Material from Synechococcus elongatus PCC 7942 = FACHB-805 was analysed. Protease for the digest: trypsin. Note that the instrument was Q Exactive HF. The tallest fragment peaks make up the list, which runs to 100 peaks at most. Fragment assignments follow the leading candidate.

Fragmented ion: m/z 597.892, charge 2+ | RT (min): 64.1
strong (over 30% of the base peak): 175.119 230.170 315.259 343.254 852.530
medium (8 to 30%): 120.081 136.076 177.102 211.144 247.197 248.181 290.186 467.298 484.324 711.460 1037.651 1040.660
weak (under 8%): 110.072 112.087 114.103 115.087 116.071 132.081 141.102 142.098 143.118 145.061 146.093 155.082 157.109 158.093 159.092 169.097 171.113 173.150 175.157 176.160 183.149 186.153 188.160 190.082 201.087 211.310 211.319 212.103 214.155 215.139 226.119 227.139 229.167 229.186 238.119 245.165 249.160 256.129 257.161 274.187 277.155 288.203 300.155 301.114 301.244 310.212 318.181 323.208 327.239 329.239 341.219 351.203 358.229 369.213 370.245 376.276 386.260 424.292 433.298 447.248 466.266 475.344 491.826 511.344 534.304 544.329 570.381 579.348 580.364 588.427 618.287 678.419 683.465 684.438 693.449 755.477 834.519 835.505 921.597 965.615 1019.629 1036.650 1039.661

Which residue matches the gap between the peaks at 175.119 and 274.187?
The spacing comes out at 99.068. That corresponds to valine (V), residue mass 99.068.

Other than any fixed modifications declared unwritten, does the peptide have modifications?
Yes: a TMT 6/10/11-plex tag on the N-terminus.

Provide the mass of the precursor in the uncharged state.
Computed: 1193.769 Da. Method: (m/z − 1.00728) × 2.

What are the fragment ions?
112.087 -> immonium R-17 | 157.109 -> y(1)-18 | 158.093 -> y(1)-17 | 175.119 -> y(1) | 230.170 -> whole tag | 238.119 -> internal-PAS-18 | 256.129 -> internal-PAS | 257.161 -> y(2)-17 | 274.187 -> y(2) | 310.212 -> internal-PLV | 315.259 -> a(1) | 343.254 -> b(1) | 369.213 -> internal-PASL | 370.245 -> y(3)-17 | 466.266 -> internal-PASLP | 467.298 -> y(4)-17 | 484.324 -> y(4) | 511.344 -> b(3) | 579.348 -> internal-PASLPL | 580.364 -> b(4)-18 | 683.465 -> a(5) | 684.438 -> y(6) | 693.449 -> b(5)-18 | 711.460 -> b(5) | 755.477 -> y(7) | 834.519 -> y(8)-18 | 835.505 -> y(8)-17 | 852.530 -> y(8) | 921.597 -> b(7)

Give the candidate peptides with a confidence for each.
  (+229.16)-LPASLPLVR - 0.99

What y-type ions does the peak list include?
y1, y2, y4, y6, y7 and y8.

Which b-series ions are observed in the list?
b1, b3, b5 and b7.